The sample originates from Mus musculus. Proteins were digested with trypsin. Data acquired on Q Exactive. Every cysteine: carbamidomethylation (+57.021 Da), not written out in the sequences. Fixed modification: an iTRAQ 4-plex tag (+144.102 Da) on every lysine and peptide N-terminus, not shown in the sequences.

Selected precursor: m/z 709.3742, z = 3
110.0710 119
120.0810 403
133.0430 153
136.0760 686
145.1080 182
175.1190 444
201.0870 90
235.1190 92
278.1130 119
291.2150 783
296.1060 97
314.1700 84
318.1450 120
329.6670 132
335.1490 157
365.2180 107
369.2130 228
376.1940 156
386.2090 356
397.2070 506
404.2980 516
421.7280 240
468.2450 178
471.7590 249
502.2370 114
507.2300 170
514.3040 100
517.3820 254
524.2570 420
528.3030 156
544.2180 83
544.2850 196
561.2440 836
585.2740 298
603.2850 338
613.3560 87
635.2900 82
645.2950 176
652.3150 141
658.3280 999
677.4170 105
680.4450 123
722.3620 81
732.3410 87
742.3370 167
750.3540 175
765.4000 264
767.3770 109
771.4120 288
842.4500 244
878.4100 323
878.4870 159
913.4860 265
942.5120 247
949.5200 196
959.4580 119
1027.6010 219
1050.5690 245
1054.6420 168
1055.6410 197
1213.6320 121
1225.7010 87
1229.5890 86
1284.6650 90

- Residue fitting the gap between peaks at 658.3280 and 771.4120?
  The gap amounts to 113.0840; the matching residue is leucine or isoleucine (L/I) at residue mass 113.0841.

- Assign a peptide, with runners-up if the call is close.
  SGSPANLAAYTALLQPHDR 0.99

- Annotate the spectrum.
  [(658.33, "b6"), (136.08, "imm. Y"), (175.12, "y1"), (524.26, "y4"), (771.41, "b7"), (913.49, "b9"), (765.40, "y6"), (1050.57, "y9"), (842.45, "b8"), (949.52, "y8"), (544.29, "b5"), (145.11, "cleaved tag"), (507.23, "y4-NH3"), (878.49, "y7"), (376.19, "b3"), (652.32, "y5"), (1213.63, "y10"), (318.15, "y5-NH3^2"), (110.07, "imm. H"), (1284.67, "y11"), (635.29, "y5-NH3")]

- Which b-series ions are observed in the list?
  b3, b5, b6, b7, b8 and b9.